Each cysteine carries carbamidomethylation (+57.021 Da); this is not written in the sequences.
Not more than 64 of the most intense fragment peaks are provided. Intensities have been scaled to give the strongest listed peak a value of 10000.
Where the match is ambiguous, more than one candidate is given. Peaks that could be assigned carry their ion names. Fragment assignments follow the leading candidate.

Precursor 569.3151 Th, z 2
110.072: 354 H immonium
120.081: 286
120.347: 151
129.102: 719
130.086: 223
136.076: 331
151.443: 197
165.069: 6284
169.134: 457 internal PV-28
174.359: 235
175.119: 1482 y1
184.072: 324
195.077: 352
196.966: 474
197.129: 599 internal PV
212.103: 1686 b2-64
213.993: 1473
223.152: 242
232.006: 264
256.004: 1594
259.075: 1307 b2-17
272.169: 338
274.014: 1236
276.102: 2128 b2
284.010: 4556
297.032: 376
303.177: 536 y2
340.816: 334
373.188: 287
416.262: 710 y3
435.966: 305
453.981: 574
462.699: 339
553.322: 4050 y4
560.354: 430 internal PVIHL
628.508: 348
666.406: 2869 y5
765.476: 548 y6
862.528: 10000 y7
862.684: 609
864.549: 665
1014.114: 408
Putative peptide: M(+15.99)QPVIHLQR, high
Mods: oxidation on M1; Theoretical neutral mass: 1136.6124 Da; Error: +2.8 ppm; Explained intensity: 54%; Cleavages seen: 7 of 8; Organism: Homo sapiens; Measured neutral mass: 1136.616 Da; Order not fixed by the main ion series: M1-Q2

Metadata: Biological source: Homo sapiens. Proteolysis: trypsin. Note that fragmentation was by HCD.